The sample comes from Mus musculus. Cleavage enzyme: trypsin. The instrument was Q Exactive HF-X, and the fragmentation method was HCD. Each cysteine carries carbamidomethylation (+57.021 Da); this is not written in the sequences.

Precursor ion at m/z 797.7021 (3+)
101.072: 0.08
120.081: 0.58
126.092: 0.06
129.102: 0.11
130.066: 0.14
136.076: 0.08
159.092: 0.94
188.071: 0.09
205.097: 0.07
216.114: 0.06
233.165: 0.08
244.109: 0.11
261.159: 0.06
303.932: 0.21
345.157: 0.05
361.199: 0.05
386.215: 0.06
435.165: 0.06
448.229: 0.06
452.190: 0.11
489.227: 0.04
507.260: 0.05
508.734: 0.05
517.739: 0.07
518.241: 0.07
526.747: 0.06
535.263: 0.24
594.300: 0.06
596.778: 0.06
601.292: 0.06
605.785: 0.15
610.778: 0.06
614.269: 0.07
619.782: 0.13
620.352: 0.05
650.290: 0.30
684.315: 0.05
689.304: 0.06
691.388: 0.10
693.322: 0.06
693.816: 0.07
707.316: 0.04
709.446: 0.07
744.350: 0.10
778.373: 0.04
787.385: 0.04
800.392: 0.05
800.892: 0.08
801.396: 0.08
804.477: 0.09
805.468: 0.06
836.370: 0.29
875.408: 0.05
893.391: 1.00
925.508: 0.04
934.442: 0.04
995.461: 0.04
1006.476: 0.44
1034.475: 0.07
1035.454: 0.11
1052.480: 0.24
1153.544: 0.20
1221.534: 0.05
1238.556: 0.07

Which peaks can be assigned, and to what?
205.097 [y1] | 361.199 [y2] | 448.229 [y3] | 535.263 [y4] | 650.290 [y5] | 836.370 [y6] | 893.391 [y7] | 1006.476 [y8] | 1153.544 [y9] | 452.190 [b4] | 995.461 [b9] | 1052.480 [b10] | 526.747 [b10²⁺] | 1238.556 [b11] | 619.782 [b11²⁺] | 693.322 [b12²⁺] | 778.373 [b14²⁺] | 518.241 [y4-NH3] | 435.165 [b4-NH3] | 489.227 [b9-H2O²⁺] | 1034.475 [b10-H2O] | 1035.454 [b10-NH3] | 517.739 [b10-H2O²⁺] | 1221.534 [b11-NH3] | 610.778 [b11-H2O²⁺] | 684.315 [b12-H2O²⁺] | 101.072 [a1] | 216.114 [internal GW-CO] | 233.165 [internal FL-CO] | 244.109 [internal GW] | 261.159 [internal FL] | 345.157 [internal TGW] | 120.081 [imm F] | 159.092 [imm W]

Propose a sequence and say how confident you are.
  QGHEPPTFTGWFLGWDSSRW (very high)

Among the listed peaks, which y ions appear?
y1, y2, y3, y4, y5, y6, y7, y8 and y9.